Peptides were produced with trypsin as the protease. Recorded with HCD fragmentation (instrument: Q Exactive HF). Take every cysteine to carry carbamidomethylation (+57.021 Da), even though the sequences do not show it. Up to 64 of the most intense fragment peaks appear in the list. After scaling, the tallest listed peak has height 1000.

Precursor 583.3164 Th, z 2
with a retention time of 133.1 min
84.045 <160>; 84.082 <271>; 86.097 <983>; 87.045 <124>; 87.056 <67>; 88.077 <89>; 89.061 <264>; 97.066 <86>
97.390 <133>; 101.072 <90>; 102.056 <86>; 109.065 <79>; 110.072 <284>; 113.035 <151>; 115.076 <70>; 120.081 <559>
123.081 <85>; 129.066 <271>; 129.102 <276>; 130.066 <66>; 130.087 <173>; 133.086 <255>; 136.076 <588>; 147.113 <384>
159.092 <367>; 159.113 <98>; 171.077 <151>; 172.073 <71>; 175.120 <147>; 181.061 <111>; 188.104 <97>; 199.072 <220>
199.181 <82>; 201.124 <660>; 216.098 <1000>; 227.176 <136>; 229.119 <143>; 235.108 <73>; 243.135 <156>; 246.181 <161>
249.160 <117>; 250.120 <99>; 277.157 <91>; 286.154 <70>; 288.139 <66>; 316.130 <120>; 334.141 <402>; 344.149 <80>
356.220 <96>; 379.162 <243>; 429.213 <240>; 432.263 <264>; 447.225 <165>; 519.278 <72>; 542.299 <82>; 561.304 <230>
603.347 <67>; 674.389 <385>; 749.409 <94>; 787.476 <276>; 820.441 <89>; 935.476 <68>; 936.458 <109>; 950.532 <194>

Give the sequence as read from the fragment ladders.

Since the precursor at m/z 583.3164 has charge 2+, its neutral mass is 1164.618 Da.

For the y series, read from the C-terminus and start from water plus a proton (19.018):
y1 147.113: +128.095 = K
y2 246.181: +99.068 = V
y3 432.263: +186.082 = W
y4 561.304: +129.041 = E
y5 674.389: +113.085 = L/I
y6 787.476: +113.087 = L/I
y7 950.532: +163.056 = Y
Last y ion to whole peptide (MH+): 215.09 = a gap consistent with N + T, or Q + S

Take a proton (1.007) as the start and read the b series from the N-terminus:
b2 216.098: +215.091 = a gap consistent with N + T, or Q + S
b3 379.162: +163.064 = Y

The steps fix [gap 215.091]YLLEWVK, where a mass stands for residues that they leave open. L = Leu or Ile.

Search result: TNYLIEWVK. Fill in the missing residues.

215.091 Da is TN, whose residues add up to 215.091.
Total: 1164.618 Da calculated, 1164.618 Da from the precursor.

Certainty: 99%
Assigned peaks: b2 216.098, imm L/I 86.097, imm Y 136.076, y5 674.389, y1 147.113, imm W 159.092, y1-H2O 129.102, y6 787.476, imm K-NH3 84.082, y3 432.263, b3 379.162, internal IEW 429.213, y4 561.304, b2-NH3 199.072, y7 950.532, y1-NH3 130.087, y2 246.181, imm E-H2O 84.045, internal IE 243.135, internal LI 227.176, internal EW 316.130, internal YL-CO 249.160, a2 188.104, internal LIE 356.220, internal YL 277.157, imm E 102.056, internal LI-CO 199.181, internal LIEW 542.299, internal WV 286.154, imm N 87.056